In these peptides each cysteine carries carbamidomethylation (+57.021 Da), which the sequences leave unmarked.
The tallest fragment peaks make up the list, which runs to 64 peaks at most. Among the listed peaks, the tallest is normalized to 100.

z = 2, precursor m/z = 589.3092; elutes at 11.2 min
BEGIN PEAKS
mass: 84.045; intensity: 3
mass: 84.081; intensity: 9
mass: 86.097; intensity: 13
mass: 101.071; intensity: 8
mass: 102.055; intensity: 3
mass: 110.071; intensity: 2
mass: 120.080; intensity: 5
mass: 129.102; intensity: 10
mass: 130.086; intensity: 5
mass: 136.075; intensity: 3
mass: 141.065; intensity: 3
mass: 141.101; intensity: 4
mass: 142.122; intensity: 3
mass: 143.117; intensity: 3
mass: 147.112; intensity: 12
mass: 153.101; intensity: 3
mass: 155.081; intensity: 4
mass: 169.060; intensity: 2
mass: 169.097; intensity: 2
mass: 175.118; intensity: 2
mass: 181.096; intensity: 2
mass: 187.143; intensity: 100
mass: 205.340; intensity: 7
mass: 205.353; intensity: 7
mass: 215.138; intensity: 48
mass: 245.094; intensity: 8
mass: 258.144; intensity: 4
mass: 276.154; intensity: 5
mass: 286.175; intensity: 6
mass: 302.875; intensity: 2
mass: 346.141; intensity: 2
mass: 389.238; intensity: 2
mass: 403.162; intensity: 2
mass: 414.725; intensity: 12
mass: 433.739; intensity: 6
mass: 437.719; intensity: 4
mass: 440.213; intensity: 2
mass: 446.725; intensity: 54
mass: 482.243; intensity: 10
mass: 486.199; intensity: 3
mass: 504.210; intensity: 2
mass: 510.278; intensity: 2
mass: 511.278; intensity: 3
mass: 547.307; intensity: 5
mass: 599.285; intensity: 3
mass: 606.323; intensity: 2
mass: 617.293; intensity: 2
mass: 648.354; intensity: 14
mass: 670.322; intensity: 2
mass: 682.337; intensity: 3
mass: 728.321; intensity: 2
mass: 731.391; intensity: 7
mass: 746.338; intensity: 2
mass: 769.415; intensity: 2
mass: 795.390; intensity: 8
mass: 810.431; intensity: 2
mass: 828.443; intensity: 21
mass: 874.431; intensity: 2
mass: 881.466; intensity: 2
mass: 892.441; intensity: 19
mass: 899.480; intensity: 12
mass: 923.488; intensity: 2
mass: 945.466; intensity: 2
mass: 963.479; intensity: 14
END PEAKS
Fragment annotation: 84.045 (imm E-18) | 84.081 (imm K-17) | 86.097 (imm L/I) | 102.055 (imm E) | 129.102 (y1-18) | 130.086 (y1-17) | 141.101 (int. AP-28) | 147.112 (y1) | 169.097 (int. AP) | 187.143 (a2) | 215.138 (b2) | 245.094 (int. PM[+15.9949]) | 258.144 (y2-18) | 276.154 (y2) | 286.175 (b3) | 346.141 (int. PM[+15.9949]T) | 389.238 (y3) | 403.162 (int. PM[+15.9949]TG) | 414.725 (y8-64^2) | 437.719 (y8-18^2) | 446.725 (y8^2) | 482.243 (y9^2) | 504.210 (int. PM[+15.9949]TGT) | 547.307 (y5) | 617.293 (int. PM[+15.9949]TGTI) | 648.354 (y6) | 670.322 (b7-18) | 731.391 (y7-64) | 795.390 (y7) | 828.443 (y8-64) | 874.431 (y8-18) | 892.441 (y8) | 899.480 (y9-64) | 945.466 (y9-18) | 963.479 (y9)
What it could be:
1) TIAPM[+15.9949]TGTIEK - 99%
Molecular formula: C50H88N12O18S | Error: -1.8 ppm | Intensity explained: 83% | Backbone bonds with an ion: 8 of 10 | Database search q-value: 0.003 | Organism: Mus musculus | Observed mass: 1176.604 Da | Specificity: one end was not made by the enzyme

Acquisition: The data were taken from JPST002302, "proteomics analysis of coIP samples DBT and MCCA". Taxonomy: Mus musculus. Recorded for this sample: genotype: wild type; treatment: anti-MCCA antibody pull-down. Enzyme: trypsin. The fragmentation method was HCD, and the measurements were made on Q Exactive.